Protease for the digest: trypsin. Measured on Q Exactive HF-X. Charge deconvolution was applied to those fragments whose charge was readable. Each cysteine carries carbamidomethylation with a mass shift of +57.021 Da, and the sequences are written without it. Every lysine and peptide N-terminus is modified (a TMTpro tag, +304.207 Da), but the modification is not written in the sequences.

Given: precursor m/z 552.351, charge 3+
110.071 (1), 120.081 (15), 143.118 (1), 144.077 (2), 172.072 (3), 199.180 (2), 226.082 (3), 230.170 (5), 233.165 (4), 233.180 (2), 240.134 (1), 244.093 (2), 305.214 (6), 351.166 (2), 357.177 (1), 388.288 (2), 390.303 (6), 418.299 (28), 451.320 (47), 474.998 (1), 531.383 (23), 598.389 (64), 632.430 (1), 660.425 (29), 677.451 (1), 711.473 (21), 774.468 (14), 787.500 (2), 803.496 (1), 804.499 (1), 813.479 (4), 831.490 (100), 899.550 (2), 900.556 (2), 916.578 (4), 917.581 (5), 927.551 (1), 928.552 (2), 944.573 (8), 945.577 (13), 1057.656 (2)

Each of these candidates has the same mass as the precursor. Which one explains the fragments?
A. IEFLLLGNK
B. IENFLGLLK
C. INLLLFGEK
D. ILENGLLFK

Option D.

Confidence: firm
Fragment assignments: {"120.081": "imm(F)", "144.077": "internal NG-CO", "172.072": "internal NG", "226.082": "internal EN-H2O", "244.093": "internal EN", "305.214": "whole tag", "357.177": "internal LEN", "390.303": "a1+", "418.299": "b1+", "451.320": "y1+", "531.383": "b2+", "598.389": "y2+", "632.430": "a3+", "660.425": "b3+", "711.473": "y3+", "774.468": "b4+", "803.496": "a5+", "813.479": "b5-H2O+", "831.490": "b5+", "916.578": "a6+", "927.551": "b6-NH3+", "944.573": "b6+", "1057.656": "b7+"}